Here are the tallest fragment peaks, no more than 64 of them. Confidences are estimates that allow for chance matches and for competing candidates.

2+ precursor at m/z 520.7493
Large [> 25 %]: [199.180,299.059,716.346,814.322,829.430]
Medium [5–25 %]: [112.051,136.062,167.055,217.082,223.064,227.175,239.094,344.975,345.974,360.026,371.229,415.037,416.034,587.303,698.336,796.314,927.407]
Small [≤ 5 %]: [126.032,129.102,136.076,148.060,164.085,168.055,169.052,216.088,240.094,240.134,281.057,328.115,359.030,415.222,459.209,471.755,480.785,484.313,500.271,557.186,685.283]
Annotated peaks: 199.180 (a2+); 716.346 (y6-H3PO4+); 814.322 (y6+); 829.430 (y7-H3PO4+); 927.407 (y7+); 227.175 (b2+); 796.314 (y6-H2O+); 371.229 (int(IEK)); 587.303 (y5-H3PO4+); 217.082 (y2-H3PO4+); 459.209 (y4-H3PO4+); 685.283 (y5+); 415.222 (y7-H3PO4++); 484.313 (b4+); 500.271 (int(EKIE)); 557.186 (y4+); 148.060 (y1+)
Possible peptides:
* IIEKIES[Phospho]E (99%)
Mods: phosphorylation on S7 | Formula: C42H74N9O19P | Backbone bonds with an ion: 5 of 7 | From protein: Ribosomal L1 domain-containing protein 1 (A0A913XRW0) | Residues whose order the peaks leave open: I5-S7

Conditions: The sample analysed here came from Exaiptasia diaphana. Experimental condition: material: whole anemones; extract: TiO2 phosphopeptide enrichment after high pH fractionation. For digestion, trypsin was used. These are deconvoluted peaks, so an ion of higher charge, the precursor included, can appear at its 1+ m/z.